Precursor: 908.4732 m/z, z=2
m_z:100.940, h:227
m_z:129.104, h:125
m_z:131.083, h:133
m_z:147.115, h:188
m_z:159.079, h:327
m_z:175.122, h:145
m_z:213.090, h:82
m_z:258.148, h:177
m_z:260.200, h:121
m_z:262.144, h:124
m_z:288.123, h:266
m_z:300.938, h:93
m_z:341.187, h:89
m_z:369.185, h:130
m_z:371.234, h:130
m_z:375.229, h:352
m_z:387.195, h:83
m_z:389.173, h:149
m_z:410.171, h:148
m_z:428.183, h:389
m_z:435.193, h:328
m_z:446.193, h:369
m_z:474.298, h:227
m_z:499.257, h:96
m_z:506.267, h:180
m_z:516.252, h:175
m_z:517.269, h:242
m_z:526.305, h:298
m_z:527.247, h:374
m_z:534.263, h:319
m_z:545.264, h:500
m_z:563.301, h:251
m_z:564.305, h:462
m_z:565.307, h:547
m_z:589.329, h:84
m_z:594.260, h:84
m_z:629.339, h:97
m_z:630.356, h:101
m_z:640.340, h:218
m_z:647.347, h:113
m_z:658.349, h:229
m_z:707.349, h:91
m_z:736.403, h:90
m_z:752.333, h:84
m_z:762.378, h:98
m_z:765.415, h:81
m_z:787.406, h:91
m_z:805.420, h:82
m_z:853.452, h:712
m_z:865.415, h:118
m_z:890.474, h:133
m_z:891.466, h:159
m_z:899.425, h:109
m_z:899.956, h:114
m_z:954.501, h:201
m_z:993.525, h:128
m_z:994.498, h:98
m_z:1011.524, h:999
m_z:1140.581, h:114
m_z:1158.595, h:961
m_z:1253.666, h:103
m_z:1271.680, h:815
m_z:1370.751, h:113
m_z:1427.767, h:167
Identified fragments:
129.10	y1-H2O+
131.08	a2+
147.12	y1+
159.08	b2+
258.15	int. TGV
260.20	y2+
288.12	b3+
371.23	y3-H2O+
387.20	int. ETGV
389.17	b4+
428.18	b5-H2O+
446.19	b5+
506.27	y9++
517.27	a6+
526.31	y4+
545.26	b6+
594.26	int. PTEHE
630.36	a7+
640.34	b7-H2O+
658.35	b7+
707.35	int. PTEHEI
787.41	b8-H2O+
805.42	b8+
853.45	y7+
899.96	precursor-NH3++
954.50	y8+
994.50	y9-NH3+
1011.52	y9+
1140.58	y10-H2O+
1158.60	y10+
1253.67	y11-H2O+
1271.68	y11+
1370.75	y12+
1427.77	y13+
Peptide candidates: {"SAETGVLFGTPTEHEIK": "very strong, 99%"}
Mods: none | Precursor mass error: +14.8 ppm | Intensity explained: 62% | Bond coverage: 12 of 16 | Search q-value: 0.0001 | Organism: Carnobacterium divergens | Stretches of unproven order: S1-A2, P11-E13, H14-E15

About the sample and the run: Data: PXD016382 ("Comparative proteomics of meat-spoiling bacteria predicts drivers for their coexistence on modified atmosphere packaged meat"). Sample details: material: bacterial cells; medium: meat simulation medium; time: exponential growth phase. Digestion: trypsin. Run on Q Exactive HF-X, fragmented with HCD.